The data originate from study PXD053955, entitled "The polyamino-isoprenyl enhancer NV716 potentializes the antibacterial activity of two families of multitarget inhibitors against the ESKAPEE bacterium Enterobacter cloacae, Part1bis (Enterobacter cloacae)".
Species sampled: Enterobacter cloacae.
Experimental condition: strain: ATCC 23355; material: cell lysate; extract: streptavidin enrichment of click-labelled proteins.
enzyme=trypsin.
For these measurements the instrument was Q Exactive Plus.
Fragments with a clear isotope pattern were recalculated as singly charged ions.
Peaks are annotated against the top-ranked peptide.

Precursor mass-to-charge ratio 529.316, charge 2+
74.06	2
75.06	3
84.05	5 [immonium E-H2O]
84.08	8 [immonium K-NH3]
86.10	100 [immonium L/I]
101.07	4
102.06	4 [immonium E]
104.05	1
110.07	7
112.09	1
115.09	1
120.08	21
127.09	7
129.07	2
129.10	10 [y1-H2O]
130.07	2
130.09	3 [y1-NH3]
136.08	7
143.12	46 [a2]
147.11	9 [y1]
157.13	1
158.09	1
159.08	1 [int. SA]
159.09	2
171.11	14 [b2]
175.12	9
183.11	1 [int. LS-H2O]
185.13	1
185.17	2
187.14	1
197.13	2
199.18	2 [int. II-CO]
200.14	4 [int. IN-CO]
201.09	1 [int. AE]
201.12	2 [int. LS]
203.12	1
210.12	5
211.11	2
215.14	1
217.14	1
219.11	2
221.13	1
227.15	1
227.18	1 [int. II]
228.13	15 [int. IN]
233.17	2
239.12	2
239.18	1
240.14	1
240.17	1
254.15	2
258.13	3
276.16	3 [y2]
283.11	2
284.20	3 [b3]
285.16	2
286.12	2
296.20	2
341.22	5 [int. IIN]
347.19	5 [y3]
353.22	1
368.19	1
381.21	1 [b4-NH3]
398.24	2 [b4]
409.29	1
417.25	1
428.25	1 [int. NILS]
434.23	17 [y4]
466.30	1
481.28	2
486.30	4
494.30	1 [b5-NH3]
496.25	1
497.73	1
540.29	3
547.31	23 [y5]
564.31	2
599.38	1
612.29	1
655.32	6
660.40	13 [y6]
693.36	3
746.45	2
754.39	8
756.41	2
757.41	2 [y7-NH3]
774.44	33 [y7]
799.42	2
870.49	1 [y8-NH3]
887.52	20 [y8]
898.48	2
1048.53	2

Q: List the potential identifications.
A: GIINILSAEK, probability 0.99

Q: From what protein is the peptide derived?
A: DUF853 domain-containing protein (HWQ14_07560, A0A7H8UCJ9), residues 218 to 227; the same sequence is also encoded elsewhere (other genes: 3).